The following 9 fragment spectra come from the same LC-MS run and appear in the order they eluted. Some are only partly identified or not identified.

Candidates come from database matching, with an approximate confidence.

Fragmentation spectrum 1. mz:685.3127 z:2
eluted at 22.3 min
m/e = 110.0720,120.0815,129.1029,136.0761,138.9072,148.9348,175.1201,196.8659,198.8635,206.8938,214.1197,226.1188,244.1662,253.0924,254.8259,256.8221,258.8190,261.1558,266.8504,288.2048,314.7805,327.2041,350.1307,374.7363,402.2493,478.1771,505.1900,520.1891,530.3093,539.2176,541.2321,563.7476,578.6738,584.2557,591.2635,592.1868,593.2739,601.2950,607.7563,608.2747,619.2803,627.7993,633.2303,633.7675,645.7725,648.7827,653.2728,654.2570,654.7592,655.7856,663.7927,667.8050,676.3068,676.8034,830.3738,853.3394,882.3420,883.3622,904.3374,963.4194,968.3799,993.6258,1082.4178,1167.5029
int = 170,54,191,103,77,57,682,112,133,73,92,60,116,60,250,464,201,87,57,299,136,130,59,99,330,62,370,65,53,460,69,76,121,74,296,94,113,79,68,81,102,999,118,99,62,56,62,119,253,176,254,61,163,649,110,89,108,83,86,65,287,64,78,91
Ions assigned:
- y1 +R, 175.12
- y2 +I, 288.20
- y3 +N, 402.25
- y8, 963.42
- y9²⁺ +Y, 563.75
- y10²⁺ +K, 627.80
- b7, 853.34
- b8 +D, 968.38
- b9 +N, 1082.42
- y10-NH3²⁺, 619.28
- b2-H2O, 226.12
- precursor-H2O²⁺, 676.31
- precursor-NH3²⁺, 676.80
- imm H, 110.07
- imm Y, 136.08
Peptide candidates: {"DKYHTGEDNIR plus a sodium ion in place of a proton (+21.982 Da), site not determined": "90%"}
Protein: Vacuolar membrane protease (CAALFM_C604650WA, Q59RF7)

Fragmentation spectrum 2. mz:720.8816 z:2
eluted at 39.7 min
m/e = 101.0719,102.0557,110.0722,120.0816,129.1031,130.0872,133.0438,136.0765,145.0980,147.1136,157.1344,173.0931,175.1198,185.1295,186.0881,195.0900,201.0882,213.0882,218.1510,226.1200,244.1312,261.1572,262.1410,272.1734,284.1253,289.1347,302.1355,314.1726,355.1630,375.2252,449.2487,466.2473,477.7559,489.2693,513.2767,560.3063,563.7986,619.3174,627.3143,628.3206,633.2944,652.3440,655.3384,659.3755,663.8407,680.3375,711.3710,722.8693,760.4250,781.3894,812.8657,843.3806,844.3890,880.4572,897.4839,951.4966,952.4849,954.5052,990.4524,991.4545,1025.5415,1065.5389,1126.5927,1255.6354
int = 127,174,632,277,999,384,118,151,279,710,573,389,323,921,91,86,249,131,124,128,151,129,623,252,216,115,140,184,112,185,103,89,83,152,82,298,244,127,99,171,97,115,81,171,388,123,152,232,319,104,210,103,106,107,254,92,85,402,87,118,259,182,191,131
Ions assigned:
- y1 +K, 147.11
- y2 +D, 262.14
- y3 +L, 375.23
- y4 +N, 489.27
- y5 +A, 560.31
- y6 +V, 659.38
- y7 +T, 760.43
- y8 +H, 897.48
- y8²⁺, 449.25
- y9 +G, 954.51
- y9²⁺, 477.76
- y10 +A, 1025.54
- y10²⁺, 513.28
- y11 +T, 1126.59
- y11²⁺, 563.80
- y12 +E, 1255.64
- y12²⁺, 628.32
- y13²⁺ +A, 663.84
- b2 +IA, 185.13
- b3 +E, 314.17
- b7, 680.34
- b8 +T, 781.39
- b9 +V, 880.46
- b10 +A, 951.50
- b11 +N, 1065.54
- y1-H2O, 129.10
- y1-NH3, 130.09
- y2-H2O, 244.13
- y12-H2O²⁺, 619.32
- a2, 157.13
- a7, 652.34
- precursor-H2O²⁺, 711.37
- int(TA-CO), 145.10
- int(TA), 173.09
- int(AN), 186.09
- int(GH), 195.09
- int(AE), 201.09
- int(AET-H2O), 284.13
- int(AET), 302.14
- imm E, 102.06
- imm H, 110.07
Peptide candidates: {"IAETAGHTVANLDK as its M+1 isotope": "99%"}
Calculated mass: 1438.7416 Da
Protein: Ribonucleoside-diphosphate reductase (RNR1, Q5A0N3)

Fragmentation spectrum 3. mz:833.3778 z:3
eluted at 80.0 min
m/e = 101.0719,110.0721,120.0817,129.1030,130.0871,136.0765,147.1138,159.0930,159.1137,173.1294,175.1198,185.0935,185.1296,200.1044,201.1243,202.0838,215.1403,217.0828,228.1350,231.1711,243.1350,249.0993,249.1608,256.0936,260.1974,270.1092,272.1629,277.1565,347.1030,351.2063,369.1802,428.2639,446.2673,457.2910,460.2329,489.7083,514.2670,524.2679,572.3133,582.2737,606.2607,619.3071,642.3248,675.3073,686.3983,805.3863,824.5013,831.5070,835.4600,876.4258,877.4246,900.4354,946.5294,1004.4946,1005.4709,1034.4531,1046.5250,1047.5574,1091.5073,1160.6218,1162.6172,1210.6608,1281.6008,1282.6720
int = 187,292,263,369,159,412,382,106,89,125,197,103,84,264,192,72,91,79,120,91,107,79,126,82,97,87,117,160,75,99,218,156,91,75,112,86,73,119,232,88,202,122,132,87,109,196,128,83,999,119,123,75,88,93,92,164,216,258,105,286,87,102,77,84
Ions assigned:
- y1 +K, 147.11
- y5, 619.31
- y8 +DNW, 1034.45
- b4, 514.27
- b5 +Q, 642.32
- b6 +Y, 805.39
- b7 +A, 876.43
- b8 +Q, 1004.49
- y1-H2O, 129.10
- y1-NH3, 130.09
- imm Q, 101.07
- imm Y, 136.08
- imm W, 159.09
- b7 iso1, 877.42
Peptide candidates: {"RIDEQYAQC[+57.0215]DALDNWTQNEK as its M+1 isotope": "90%"}
Calculated mass: 2496.0976 Da
Protein: Mitochondrial intermembrane space cysteine motif-containing protein MIX23 (CAALFM_C600360CA, A0A1D8PPE1)

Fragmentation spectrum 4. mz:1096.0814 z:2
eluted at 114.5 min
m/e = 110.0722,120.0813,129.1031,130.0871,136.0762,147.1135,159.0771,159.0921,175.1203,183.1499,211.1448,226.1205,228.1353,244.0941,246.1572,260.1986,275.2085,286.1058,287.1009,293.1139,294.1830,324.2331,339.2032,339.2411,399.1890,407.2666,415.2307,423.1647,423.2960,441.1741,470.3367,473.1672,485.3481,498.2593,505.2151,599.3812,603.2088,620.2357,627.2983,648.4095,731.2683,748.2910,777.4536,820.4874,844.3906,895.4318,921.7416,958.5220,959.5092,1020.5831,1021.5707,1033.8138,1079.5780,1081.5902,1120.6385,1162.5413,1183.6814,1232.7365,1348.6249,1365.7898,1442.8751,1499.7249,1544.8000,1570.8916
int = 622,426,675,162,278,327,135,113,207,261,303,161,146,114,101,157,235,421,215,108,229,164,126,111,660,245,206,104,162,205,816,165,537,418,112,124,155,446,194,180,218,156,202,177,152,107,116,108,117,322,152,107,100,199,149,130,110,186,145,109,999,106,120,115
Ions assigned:
- y1 +K, 147.11
- y2 +K, 275.21
- y4 +PI, 485.35
- y5 +Y, 648.41
- y7 +TA, 820.49
- y9 +AE, 1020.58
- y11 +LV, 1232.74
- y13 +PI, 1442.88
- b5, 473.17
- b6 +F, 620.24
- b7 +Q, 748.29
- y1-H2O, 129.10
- y1-NH3, 130.09
- y14-NH3²⁺, 777.45
- b6-NH3, 603.21
- b7-NH3, 731.27
- a2, 159.08
- int(ADG), 244.09
- int(DGN), 287.10
- int(QPI), 339.20
- int(PIK), 339.24
- int(PILV), 423.30
- imm F, 120.08
- imm Y, 136.08
Peptide candidates: {"DADGNFQPILVAETAYPIKK as its M+1 isotope": "99%"}
Calculated mass: 2189.1368 Da
Protein: Ssz1p (SSZ1, Q5A678)

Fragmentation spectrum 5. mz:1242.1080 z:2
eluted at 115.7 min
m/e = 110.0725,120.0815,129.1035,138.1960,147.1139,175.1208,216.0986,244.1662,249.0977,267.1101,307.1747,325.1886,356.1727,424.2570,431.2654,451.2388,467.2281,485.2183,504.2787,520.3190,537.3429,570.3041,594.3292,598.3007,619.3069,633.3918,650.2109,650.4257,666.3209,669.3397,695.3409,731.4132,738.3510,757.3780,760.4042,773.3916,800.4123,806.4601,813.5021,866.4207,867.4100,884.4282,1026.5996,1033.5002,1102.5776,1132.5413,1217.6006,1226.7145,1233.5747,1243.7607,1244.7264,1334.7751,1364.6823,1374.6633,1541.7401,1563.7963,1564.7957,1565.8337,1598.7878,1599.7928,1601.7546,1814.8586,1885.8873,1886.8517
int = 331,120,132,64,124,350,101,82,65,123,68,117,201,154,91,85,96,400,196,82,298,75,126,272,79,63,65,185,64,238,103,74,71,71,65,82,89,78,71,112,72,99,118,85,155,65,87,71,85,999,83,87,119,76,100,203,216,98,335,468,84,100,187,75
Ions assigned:
- y1 +R, 175.12
- y4 +TID, 504.28
- y5 +D, 619.31
- y9, 1102.58
- y10 +D, 1217.60
- y11 +F, 1364.68
- y13 +PH, 1598.79
- b3 +AFH, 356.17
- b4 +E, 485.22
- b5 +I, 598.30
- b6 +A, 669.34
- b8 +SQ, 884.43
- b8-H2O, 866.42
- b8-NH3, 867.41
- a5, 570.30
- imm H, 110.07
- imm F, 120.08
- y13 iso1, 1599.79
Peptide candidates: {"AFHEIASQPHFDQLLEDTIDR as its M+1 isotope": "98%"}
Calculated mass: 2481.1925 Da
Protein: AAA protein C-terminal winged helix domain-containing protein (CAALFM_C400710WA, A0A1D8PL57)

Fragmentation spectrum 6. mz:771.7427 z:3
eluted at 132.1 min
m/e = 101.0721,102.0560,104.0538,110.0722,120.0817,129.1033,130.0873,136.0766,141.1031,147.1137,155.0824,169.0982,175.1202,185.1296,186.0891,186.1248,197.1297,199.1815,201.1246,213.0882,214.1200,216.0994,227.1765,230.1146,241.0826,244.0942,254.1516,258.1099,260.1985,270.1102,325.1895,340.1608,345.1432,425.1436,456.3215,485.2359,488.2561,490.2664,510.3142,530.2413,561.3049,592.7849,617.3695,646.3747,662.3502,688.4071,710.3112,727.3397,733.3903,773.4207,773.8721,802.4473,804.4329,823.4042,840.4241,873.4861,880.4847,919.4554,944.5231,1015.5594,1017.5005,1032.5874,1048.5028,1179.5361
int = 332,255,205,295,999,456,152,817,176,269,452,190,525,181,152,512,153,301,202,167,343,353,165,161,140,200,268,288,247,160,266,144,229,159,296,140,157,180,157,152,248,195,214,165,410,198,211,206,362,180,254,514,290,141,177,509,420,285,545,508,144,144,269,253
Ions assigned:
- y1 +R, 175.12
- y5, 617.37
- y6 +A, 688.41
- y7 +N, 802.45
- y8 +A, 873.49
- y9 +A, 944.52
- y10 +A, 1015.56
- b2 +QD, 244.09
- b4 +LQ, 485.24
- b6 +NQ, 727.34
- b7 +I, 840.42
- b6-NH3, 710.31
- b7-NH3, 823.40
- a1, 101.07
- a2, 216.10
- int(AAA), 214.12
- int(SQE), 345.14
- imm E, 102.06
Peptide candidates: {"QDLQNQISQELAAANATELVR as its M+1 isotope": "90%"}
Calculated mass: 2311.1768 Da
Protein: Mitochondrial import inner membrane translocase subunit TIM13 (TIM13, Q5AF54)

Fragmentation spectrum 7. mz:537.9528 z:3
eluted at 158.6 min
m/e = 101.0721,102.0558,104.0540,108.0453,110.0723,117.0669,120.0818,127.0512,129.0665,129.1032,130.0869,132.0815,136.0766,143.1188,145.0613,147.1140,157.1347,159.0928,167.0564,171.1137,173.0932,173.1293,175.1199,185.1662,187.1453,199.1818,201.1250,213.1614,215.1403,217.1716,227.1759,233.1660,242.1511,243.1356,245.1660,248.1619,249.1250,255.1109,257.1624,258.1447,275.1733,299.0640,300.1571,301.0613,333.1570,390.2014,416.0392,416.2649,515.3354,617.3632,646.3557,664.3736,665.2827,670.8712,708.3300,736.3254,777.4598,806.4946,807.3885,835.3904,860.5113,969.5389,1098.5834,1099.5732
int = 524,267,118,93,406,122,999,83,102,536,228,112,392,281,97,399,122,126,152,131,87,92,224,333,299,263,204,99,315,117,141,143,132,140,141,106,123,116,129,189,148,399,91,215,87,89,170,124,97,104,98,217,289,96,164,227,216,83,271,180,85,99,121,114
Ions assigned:
- y1 +K, 147.11
- y2 +Q, 275.17
- y5 +EFL, 664.37
- y6 +I, 777.46
- y9 +E[+21.9819]AV, 1098.58
- b2 +GS, 145.06
- b7, 665.28
- b8 +A, 736.33
- b9 +V, 835.39
- y1-H2O, 129.10
- y1-NH3, 130.09
- y2-H2O, 257.16
- y2-NH3, 258.14
- y5-H2O, 646.36
- b2-H2O, 127.05
- b3-H2O, 255.11
- a2, 117.07
- a8, 708.33
- int(AAV), 242.15
- int(IEF), 390.20
- imm Q, 101.07
- imm E, 102.06
- imm F, 120.08
Peptide candidates: {"GSQAAVEAVIEFLQK and a sodium ion in place of a proton (+21.982 Da), position not fixed by the fragments": "90%"}
Protein: Heat shock protein 60, mitochondrial (HSP60, O74261)

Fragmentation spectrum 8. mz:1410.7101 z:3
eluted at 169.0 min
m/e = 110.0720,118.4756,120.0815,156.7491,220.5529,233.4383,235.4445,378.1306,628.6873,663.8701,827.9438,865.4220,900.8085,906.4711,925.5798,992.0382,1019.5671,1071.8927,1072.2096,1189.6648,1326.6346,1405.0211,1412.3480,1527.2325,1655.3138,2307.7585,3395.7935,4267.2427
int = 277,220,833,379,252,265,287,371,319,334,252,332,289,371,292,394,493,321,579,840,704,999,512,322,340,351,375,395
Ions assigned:
- y8, 1019.57
- y10 +GI, 1189.66
- y11²⁺ +H, 663.87
- b3 +DDF, 378.13
- y29-H2O²⁺, 1655.31
- imm H, 110.07
- imm F, 120.08
Peptide candidates: {"DDFLLALNDIRPAFGTDEEDLSQQAQHGIIQFNQTIR as its M+1 isotope": "40%", "DDFLLALNDIRPAFGTDEEDLSQQAQ[+0.9840]HGIIQFNQTIR": "5%", "DDFLLALNDIRPAFGTDEEDLSQQ[+0.9840]AQHGIIQFNQTIR": "5%"}
Deamidation and a 13C precursor both add about 1 Da.

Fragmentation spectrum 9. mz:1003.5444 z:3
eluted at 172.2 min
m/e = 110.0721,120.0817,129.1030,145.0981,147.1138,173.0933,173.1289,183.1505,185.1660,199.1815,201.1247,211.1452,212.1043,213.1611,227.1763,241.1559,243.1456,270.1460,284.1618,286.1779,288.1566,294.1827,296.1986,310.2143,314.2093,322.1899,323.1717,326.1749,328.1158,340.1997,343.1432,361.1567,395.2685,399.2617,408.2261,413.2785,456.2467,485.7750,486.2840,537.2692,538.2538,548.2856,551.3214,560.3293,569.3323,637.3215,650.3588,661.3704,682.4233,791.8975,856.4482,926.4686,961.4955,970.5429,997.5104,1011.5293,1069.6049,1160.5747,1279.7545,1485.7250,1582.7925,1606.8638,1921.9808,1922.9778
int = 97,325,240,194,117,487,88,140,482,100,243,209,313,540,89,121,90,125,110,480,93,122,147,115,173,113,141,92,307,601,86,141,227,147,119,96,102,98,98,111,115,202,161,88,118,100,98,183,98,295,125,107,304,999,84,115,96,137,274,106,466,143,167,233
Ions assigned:
- y1 +K, 147.11
- y2 +F, 294.18
- y3 +N, 408.23
- y4 +E, 537.27
- y5 +I, 650.36
- y7 +FE, 926.47
- y8 +A, 997.51
- y9 +Y, 1160.57
- y12 +PLD, 1485.73
- y13 +P, 1582.79
- y13²⁺, 791.90
- y16 +PNK, 1921.98
- y16²⁺, 961.50
- b2 +TA, 173.09
- b3 +I, 286.18
- b4 +L, 399.26
- y1-H2O, 129.10
- b6-H2O, 569.33
- b7-H2O, 682.42
- a2, 145.10
- int(ISS-H2O), 270.15
- int(ISS), 288.16
- int(ILS-H2O), 296.20
- int(LVP), 310.21
- int(ILS), 314.21
- int(PLD), 326.17
- int(PNK), 340.20
- imm F, 120.08
- y16 iso1, 1922.98
Peptide candidates: {"TAILSTISSLVPNKPPLDYAFEIENFK as its M+1 isotope": "99%"}
Calculated mass: 3006.5954 Da
Protein: Small ribosomal subunit protein mS35 (CAALFM_C103280WA, Q5AI30)

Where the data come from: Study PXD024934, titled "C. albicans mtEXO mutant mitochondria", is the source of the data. The sample material stems from Candida albicans. Sample details: material: isolated mitochondria; extract: FASP trypsin digest. Enzyme: trypsin. Tandem mass spectra were obtained on LTQ Orbitrap Elite by means of HCD fragmentation.